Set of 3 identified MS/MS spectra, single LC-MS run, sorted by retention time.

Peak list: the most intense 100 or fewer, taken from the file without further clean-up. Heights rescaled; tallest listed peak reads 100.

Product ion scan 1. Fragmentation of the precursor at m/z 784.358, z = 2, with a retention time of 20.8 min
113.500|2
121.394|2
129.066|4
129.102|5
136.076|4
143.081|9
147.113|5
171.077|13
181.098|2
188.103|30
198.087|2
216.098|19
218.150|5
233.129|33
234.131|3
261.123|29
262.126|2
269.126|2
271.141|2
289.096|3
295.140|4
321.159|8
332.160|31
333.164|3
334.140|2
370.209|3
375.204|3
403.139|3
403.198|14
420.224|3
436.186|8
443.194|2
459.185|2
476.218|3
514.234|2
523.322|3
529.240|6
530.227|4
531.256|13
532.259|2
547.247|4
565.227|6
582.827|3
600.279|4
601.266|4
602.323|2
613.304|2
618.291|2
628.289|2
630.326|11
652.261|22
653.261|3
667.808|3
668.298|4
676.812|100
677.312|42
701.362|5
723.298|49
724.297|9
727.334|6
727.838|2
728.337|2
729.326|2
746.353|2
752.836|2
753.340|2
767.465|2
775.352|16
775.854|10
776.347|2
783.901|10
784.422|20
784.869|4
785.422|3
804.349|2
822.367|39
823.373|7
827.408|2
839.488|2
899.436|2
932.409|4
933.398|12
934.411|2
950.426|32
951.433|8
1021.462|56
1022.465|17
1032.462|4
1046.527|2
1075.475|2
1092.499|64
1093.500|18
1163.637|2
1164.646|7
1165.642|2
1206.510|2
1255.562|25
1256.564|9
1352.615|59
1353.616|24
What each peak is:
y1 +K 147.11
y2 +A 218.15
y3 +C 321.16
y4 +D 436.19
y5 +E 565.23
y6 +S 652.26
y7 +A 723.30
y8 +V 822.37
y9 +Q 950.43
y10 +A 1021.46
y11 +A 1092.50
y12 +Y 1255.56
y12(2+) 628.29
y13 +P 1352.62
y13(2+) 676.81
y14(2+) +T 727.33
b2 +NT 216.10
b4 +PY 476.22
b5 +A 547.25
b6 +A 618.29
b7 +Q 746.35
y1-H2O 129.10
y8-H2O 804.35
y9-H2O 932.41
y9-NH3 933.40
y11-NH3 1075.48
y13-H2O(2+) 667.81
y13-NH3(2+) 668.30
b2-H2O 198.09
b3-H2O 295.14
b4-NH3 459.19
b5-H2O 529.24
b5-NH3 530.23
b6-H2O 600.28
b6-NH3 601.27
b7-NH3 729.33
b8-H2O 827.41
a2 188.10
prec-H2O(2+) 775.35
int. AA 143.08
int. PY-CO 233.13
int. PY 261.12
int. AAQ 271.14
int. PYA 332.16
int. AAQV 370.21
int. PYAA 403.20
int. PYAAQ 531.26
int. PYAAQV 630.33
imm. Y 136.08
int. PY-CO M+1 234.13
int. PY M+1 262.13
int. PYA M+1 333.16
int. PYAAQ M+1 532.26
y6 M+1 653.26
y13(2+) M+1 677.31
y7 M+1 724.30
y14(2+) M+1 727.84
y14(2+) M+2 728.34
prec-H2O(2+) M+1 775.85
y8 M+1 823.37
y9 M+1 951.43
y10 M+1 1022.47
y11 M+1 1093.50
y12 M+1 1256.56
y13 M+1 1353.62
Top hit: NTPYAAQVASEDCAK (probable, 90%)
From protein: Small ribosomal subunit protein uS11 (rpsK, F0RF16); Neutral mass: 1566.701 Da

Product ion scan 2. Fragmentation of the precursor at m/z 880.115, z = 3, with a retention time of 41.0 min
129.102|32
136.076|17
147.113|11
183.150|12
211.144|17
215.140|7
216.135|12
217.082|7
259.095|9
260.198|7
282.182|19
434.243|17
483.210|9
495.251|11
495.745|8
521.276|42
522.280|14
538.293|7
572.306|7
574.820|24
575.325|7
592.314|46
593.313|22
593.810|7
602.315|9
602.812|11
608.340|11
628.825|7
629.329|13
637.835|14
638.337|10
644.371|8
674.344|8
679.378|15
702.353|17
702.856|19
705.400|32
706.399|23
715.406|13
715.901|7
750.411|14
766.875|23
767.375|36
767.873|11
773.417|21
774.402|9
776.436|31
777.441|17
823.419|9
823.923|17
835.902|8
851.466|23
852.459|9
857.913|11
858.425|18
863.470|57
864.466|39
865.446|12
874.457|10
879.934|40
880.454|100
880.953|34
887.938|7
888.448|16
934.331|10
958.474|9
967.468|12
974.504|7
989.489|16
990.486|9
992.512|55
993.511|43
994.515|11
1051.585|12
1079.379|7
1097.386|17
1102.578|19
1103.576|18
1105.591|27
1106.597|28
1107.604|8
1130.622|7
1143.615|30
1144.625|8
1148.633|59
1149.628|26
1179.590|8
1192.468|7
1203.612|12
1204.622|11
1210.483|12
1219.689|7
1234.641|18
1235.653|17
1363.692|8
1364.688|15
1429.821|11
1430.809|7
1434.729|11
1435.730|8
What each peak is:
y1 +K 147.11
y2 +L 260.20
y3 +C[+71.0371] 434.24
y4 +S 521.28
y5 +A 592.31
y6 +L 705.40
y7 +A 776.44
y8 +S 863.47
y9 +E 992.51
y10 +L 1105.59
y11 +E 1234.64
y12 +E 1363.69
y13 +A 1434.73
b2 +SK 216.14
b7 674.34
b8 +V 773.42
b9 +T 874.46
b10 +D 989.49
b10(2+) 495.25
b11 +I 1102.58
b12 +T 1203.61
b12(2+) 602.32
b13(2+) +A 637.84
b14(2+) +E 702.35
b15(2+) +E 766.88
b16(2+) +L 823.42
b17(2+) +E 887.94
y1-H2O 129.10
y9-H2O 974.50
b13-H2O(2+) 628.83
b13-NH3(2+) 629.33
b19-NH3(2+) 958.47
int. IT 215.14
int. TD 217.08
int. EE 259.10
y4 M+1 522.28
y5 M+1 593.31
b12(2+) M+1 602.81
b13(2+) M+1 638.34
b14(2+) M+1 702.86
y6 M+1 706.40
b15(2+) M+1 767.38
b15(2+) M+2 767.87
y7 M+1 777.44
b16(2+) M+1 823.92
y8 M+1 864.47
b10 M+1 990.49
y9 M+1 993.51
y9 M+2 994.52
b11 M+1 1103.58
y10 M+1 1106.60
y10 M+2 1107.60
b12 M+1 1204.62
y11 M+1 1235.65
y12 M+1 1364.69
y13 M+1 1435.73
Top hit: SKSGKDAVTDITAEELESALASC[+71.0371]LK via the M+1 peak (probable, 90%)
From protein: Twin-arginine translocation pathway signal (Celly_1668, F0RAT6); Neutral mass: 2637.323 Da (M+1 peak)

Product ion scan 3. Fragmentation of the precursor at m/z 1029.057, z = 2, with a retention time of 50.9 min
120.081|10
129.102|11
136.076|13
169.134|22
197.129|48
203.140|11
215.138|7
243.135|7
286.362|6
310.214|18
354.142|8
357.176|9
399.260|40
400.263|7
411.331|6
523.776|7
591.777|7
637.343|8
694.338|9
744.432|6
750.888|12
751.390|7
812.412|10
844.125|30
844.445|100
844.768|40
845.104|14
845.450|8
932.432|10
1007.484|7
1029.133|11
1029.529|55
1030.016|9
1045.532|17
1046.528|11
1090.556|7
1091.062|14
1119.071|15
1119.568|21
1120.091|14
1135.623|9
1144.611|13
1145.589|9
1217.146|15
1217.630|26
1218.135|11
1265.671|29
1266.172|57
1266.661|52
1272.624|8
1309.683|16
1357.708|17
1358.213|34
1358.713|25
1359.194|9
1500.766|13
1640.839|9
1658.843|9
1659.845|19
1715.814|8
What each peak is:
y2 +IA 203.14
y4 +PV 399.26
b9 1045.53
b10 +V 1144.61
b12(2+) +EN 694.34
b13 +L 1500.77
b13(2+) 750.89
b15 +GT 1658.84
b15-H2O 1640.84
imm. F 120.08
y4 M+1 400.26
b13(2+) M+1 751.39
b9 M+1 1046.53
Top hit: KGQDELFNLVENLGTPVIA (probable, 90%)
Elemental formula: C92H149N23O30; From protein: Enoyl-CoA hydratase (Celly_1624, F0RAA4); Neutral mass: 2056.099 Da

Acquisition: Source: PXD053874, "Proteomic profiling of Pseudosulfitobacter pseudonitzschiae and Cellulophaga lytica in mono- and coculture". Organisms in this study: Cellulophaga lytica and Pseudosulfitobacter pseudonitzschiae. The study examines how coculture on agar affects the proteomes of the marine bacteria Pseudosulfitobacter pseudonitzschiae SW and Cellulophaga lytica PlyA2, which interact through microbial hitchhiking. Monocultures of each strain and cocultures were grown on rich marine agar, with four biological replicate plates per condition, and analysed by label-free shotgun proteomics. Proteolysis was carried out with trypsin. Data were collected with HCD fragmentation on Orbitrap Exploris 480.